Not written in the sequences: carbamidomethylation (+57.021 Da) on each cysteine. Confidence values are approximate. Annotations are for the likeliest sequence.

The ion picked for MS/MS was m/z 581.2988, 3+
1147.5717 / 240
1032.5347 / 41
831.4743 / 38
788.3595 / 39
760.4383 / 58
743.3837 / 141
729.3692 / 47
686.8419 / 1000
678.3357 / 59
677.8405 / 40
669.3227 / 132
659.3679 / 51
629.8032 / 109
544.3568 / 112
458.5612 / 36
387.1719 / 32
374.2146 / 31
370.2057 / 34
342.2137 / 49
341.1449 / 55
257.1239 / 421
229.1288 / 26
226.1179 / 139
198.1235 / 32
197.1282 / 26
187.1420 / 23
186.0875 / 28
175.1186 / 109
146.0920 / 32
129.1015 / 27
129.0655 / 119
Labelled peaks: b2 at 129.0655, y1 at 175.1186, int. GQ at 186.0875, int. PQ-CO at 198.1235, int. PQ at 226.1179, a3 at 229.1288, b3 at 257.1239, int. PQD at 341.1449, a4 at 342.2137, b4 at 370.2057, y4 at 544.3568, y11-NH3^2+ at 629.8032, y12-H2O^2+ at 677.8405, y12-NH3^2+ at 678.3357, y12^2+ at 686.8419, y13^2+ at 743.3837, y6 at 760.4383, y7 at 831.4743, y9 at 1032.5347, y10 at 1147.5717
Proposed sequence: AGQIPQDSNATDQIKR, probability 0.99
Molecular formula: C71H120N24O27
Calculated mass: 1740.8755 Da
Precursor mass error: -0.5 ppm
Cleavages seen: 9 of 15
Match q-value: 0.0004
Neutral mass: 1740.875 Da
Order taken from the database: A1-G2, P5-Q6, S8-N9, T11-D12, Q13-K15

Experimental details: The proteins were cleaved with trypsin. Instrument and fragmentation method: Q Exactive, HCD.